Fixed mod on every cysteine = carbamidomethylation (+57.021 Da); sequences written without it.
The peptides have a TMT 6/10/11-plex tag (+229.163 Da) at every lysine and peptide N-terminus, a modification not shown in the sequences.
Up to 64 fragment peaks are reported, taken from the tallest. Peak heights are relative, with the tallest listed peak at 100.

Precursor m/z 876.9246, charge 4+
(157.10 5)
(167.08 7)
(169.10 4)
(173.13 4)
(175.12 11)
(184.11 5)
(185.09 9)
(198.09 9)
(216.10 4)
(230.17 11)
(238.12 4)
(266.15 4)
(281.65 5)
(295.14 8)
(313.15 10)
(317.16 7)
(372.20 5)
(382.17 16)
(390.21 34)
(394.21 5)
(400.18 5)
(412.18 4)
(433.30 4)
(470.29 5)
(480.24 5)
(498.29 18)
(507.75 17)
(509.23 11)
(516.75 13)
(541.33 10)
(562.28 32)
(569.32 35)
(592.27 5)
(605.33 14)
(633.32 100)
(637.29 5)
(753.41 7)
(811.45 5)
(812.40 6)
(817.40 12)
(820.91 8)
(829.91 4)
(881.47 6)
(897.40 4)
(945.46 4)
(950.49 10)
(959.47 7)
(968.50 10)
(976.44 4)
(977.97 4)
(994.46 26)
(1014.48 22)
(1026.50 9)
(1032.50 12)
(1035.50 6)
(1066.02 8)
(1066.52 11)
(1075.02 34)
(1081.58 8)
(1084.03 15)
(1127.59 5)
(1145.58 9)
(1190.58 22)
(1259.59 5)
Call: M(+15.99)GQAPSQSLLPPAQDQPRS(+79.97)PVPSAFSDQSR
Reliability: confident
PTMs: oxidation on M1 and phosphorylation on S19 | Chemical formula: C143[13C]4H236N42[15N]O52PS | Calculated monoisotopic mass: 3503.6707 Da | Mass error: -0.4 ppm | Cleavages seen: 12 of 29 | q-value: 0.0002 | Protein match: Serine/arginine repetitive matrix protein 2 (SRRM2, Q9UQ35) | Organism: Homo sapiens | Precursor neutral mass: 3503.669 Da
Identified fragments: 157.10 internal PS-CO; 167.08 internal PS-H2O; 169.10 internal AP; 175.12 y1; 185.09 internal PS; 198.09 internal SQ-H2O; 216.10 internal SQ; 230.17 whole tag; 266.15 internal PPA; 295.14 internal PSQ-H2O; 313.15 internal PSQ; 372.20 y3-H2O; 390.21 y3; 394.21 internal PPAQ; 400.18 internal PSQS; 412.18 internal PAQD; 498.29 b3-CH4SO; 509.23 internal PPAQD; 562.28 b3; 569.32 b4-CH4SO; 592.27 y5; 605.33 a4; 633.32 b4; 637.29 internal PPAQDQ; 753.41 b6-CH4SO; 817.40 b6; 820.91 y15-H3PO4²⁺; 881.47 b7-CH4SO; 897.40 y8; 945.46 b7; 968.50 b8-CH4SO; 976.44 y9-H2O; 977.97 y18-H3PO4²⁺; 994.46 y9; 1014.48 b8-H2O; 1026.50 y19-H3PO4²⁺; 1032.50 b8; 1075.02 y20-H3PO4²⁺; 1081.58 b9-CH4SO; 1145.58 b9; 1190.58 y11; 1259.59 y12-H3PO4

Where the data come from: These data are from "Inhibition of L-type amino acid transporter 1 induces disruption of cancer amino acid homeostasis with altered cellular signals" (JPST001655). Organism: Homo sapiens. Sample details: material: biliary tract cancer cells; strain: KKU-213; time: 30 min; extract: Fe(III)-IMAC phosphopeptide enrichment. Protein digestion was performed with trypsin. MS used: Q Exactive.